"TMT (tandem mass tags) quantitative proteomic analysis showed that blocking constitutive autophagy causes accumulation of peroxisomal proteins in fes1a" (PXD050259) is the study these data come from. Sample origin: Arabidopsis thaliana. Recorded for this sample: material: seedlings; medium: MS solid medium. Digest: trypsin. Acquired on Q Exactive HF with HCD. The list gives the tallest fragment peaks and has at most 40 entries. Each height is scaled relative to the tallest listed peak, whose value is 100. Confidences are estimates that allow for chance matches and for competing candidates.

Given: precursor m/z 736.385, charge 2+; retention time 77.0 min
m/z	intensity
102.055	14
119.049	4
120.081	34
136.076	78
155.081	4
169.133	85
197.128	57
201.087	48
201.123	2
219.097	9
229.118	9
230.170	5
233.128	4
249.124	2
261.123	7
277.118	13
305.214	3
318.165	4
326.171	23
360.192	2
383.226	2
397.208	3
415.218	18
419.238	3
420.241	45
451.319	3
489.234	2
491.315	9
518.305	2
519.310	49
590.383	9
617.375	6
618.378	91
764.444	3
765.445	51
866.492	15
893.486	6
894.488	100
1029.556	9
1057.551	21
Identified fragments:
219.097 y2+ +EA
318.165 y3+ +V
415.218 y4+ +P
420.241 b1+ +(tmtpro)-D
519.310 b2+ +V
618.378 b3+ +V
765.445 b4+ +F
894.488 b5+ +E
1057.551 b6+ +Y
201.087 y2-H2O+
397.208 y4-H2O+
491.315 a2+
590.383 a3+
866.492 a5+
1029.556 a6+
169.133 internal PV-CO
197.128 internal PV
201.123 internal VE-CO
229.118 internal VE
233.128 internal YP-CO
249.124 internal FE-CO
261.123 internal YP
277.118 internal FE
326.171 internal PVE
360.192 internal YPV
489.234 internal EYPV
102.055 Imm-E
120.081 Imm-F
136.076 Imm-Y
305.214 whole tag
Ranked matches: {"(tmtpro)-DVVFEYPVEA": 0.99}
Elemental formula: C63[13C]7H103N11[15N]2O21
Explained intensity: 95%
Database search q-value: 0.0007
Stretches of unproven order: E9-A10